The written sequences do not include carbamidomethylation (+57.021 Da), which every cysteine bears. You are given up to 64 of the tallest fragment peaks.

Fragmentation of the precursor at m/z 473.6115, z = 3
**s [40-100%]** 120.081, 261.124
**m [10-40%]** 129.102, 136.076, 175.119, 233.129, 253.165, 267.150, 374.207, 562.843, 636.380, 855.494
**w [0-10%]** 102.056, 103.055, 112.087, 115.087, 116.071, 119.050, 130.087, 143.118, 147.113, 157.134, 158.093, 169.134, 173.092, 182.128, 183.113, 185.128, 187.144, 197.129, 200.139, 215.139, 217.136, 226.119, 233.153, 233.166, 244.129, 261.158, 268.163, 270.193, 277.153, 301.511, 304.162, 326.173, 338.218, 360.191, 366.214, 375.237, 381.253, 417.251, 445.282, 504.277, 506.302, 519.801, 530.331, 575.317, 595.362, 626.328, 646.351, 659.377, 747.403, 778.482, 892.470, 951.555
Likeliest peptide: FFLRPVELLER (confidence 99%)
Elemental formula: C68H107N17O16; Calculated monoisotopic mass: 1417.8082 Da; Source protein: ferredoxin--NADP(+) reductase (fdr903, Q700Y9); Protein positions: 268-278; Neutral mass: 1417.813 Da; Residues whose order the peaks leave open: P5-V6
Ion assignments: [(102.06, "immonium E"), (112.09, "immonium R-NH3"), (120.08, "immonium F"), (158.09, "y1-NH3"), (169.13, "int(PV-CO)"), (175.12, "y1"), (197.13, "int(PV)"), (233.17, "int(FL-CO)"), (261.16, "int(FL)"), (267.15, "a2"), (270.19, "int(LR)"), (304.16, "y2"), (326.17, "int(PVE)"), (417.25, "y3"), (506.30, "y8++"), (530.33, "y4"), (562.84, "y9++"), (636.38, "y10++"), (659.38, "y5"), (855.49, "y7")]
Probable co-eluting peptide: LATILYTAAESLR, 3+, precursor 474.61. Ions: b2 185.13, y3 375.24, y4 504.28, y5 575.32, y6 646.35, y7 747.40

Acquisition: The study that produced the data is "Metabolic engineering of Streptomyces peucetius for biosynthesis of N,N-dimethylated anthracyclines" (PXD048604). Sample organism: Streptomyces peucetius subsp. caesius. Peptides were produced with trypsin as the protease. How were the spectra acquired? On Q Exactive HF, using HCD.